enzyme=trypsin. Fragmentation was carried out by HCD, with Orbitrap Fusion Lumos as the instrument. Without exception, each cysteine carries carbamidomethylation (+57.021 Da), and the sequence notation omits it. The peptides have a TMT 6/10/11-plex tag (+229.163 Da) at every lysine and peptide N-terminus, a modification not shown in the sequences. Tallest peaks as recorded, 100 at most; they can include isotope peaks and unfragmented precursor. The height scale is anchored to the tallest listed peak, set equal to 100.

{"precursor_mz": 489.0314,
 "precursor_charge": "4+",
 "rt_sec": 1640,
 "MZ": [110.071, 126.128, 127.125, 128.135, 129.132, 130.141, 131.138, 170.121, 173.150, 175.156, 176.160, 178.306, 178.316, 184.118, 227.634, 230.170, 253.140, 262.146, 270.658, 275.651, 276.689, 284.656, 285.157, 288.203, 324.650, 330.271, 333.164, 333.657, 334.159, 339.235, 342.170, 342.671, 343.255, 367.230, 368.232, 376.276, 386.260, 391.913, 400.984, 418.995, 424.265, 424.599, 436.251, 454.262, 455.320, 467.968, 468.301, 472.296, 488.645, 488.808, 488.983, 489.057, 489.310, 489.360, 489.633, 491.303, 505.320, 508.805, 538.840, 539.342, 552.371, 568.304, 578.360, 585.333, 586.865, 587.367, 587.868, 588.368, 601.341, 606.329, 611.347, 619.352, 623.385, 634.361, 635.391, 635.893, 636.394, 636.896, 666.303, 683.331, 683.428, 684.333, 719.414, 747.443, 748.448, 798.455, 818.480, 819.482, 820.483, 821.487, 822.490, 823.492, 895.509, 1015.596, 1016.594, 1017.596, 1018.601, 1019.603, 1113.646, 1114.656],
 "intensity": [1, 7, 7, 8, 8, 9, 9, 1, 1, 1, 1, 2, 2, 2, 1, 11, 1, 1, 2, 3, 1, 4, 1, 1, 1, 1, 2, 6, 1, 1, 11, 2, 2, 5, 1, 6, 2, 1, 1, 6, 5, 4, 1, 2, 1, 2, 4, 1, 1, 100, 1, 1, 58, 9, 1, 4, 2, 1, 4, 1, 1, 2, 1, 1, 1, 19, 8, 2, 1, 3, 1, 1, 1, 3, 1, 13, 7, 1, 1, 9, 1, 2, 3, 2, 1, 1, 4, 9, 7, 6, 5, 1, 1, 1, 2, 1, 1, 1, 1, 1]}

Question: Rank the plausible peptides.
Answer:
- HSNDPPKLDDK: 99%

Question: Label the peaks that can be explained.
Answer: y1 at 376.28, y2 at 491.30, y3 at 606.33, y4 at 719.41, y5^2 at 538.84, y6^2 at 587.37, y6^3 at 391.91, y7^2 at 635.89, y7^3 at 424.27, b1 at 367.23, b1^2 at 184.12, b2 at 454.26, b2^2 at 227.63, b3 at 568.30, b3^2 at 284.66, b4 at 683.33, b4^2 at 342.17, y6-H2O^2 at 578.36, b2-H2O at 436.25, b3-H2O^2 at 275.65, b4-NH3 at 666.30, b4-H2O^2 at 333.16, b4-NH3^2 at 333.66, a1 at 339.24, PK internal at 455.32, PPK internal at 552.37, PKLD internal at 683.43, PKLDD internal at 798.46, PPKLDD internal at 895.51, Imm-H at 110.07, whole tag at 230.17, reporter ion at 126.13, reporter ion at 127.13, reporter ion at 128.14, reporter ion at 129.13, reporter ion at 130.14, reporter ion at 131.14, b3^2 iso1 at 285.16, b4-NH3^2 iso1 at 334.16, b4^2 iso1 at 342.67, b1 iso1 at 368.23, y7^3 iso1 at 424.60, y5^2 iso1 at 539.34, y6^2 iso1 at 587.87, y6^2 iso2 at 588.37, y7^2 iso1 at 636.39, y7^2 iso2 at 636.90, b4 iso1 at 684.33